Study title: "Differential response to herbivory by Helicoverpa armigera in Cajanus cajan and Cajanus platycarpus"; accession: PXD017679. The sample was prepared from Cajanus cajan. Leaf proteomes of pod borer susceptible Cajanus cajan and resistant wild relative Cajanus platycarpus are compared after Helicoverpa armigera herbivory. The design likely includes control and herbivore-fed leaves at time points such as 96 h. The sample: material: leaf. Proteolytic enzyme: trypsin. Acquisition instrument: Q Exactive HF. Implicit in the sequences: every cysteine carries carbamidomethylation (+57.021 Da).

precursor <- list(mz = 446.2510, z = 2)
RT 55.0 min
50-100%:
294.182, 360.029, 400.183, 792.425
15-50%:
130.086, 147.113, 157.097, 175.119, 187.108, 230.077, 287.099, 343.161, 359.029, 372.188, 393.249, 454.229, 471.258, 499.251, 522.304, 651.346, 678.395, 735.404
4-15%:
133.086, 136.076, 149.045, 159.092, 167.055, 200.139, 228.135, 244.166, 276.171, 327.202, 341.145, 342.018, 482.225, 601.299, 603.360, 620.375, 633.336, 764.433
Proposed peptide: VGDNLVFK [99%]
Formula: C41H66N10O12
Calculated monoisotopic mass: 890.4862 Da
Precursor mass error: +1.4 ppm
Share of listed intensity explained: 50%
From protein: Uclacyanin-2 (KK1_038896, A0A151RB51)
Position in protein: 49-56
Organism: Cajanus cajan
Measured neutral mass: 890.487 Da
Labelled peaks:
- y(1) +K, 147.113
- y(2) +F, 294.182
- y(3) +V, 393.249
- y(5) +NL, 620.375
- y(6) +D, 735.404
- y(7) +G, 792.425
- b(2) +VG, 157.097
- b(5) +DNL, 499.251
- y(1)-NH3, 130.086
- y(2)-H2O, 276.171
- b(5)-NH3, 482.225
- a(5), 471.258
- internal GDN, 287.099
- internal NLV, 327.202
- internal DNL, 343.161
- internal GDNL, 400.183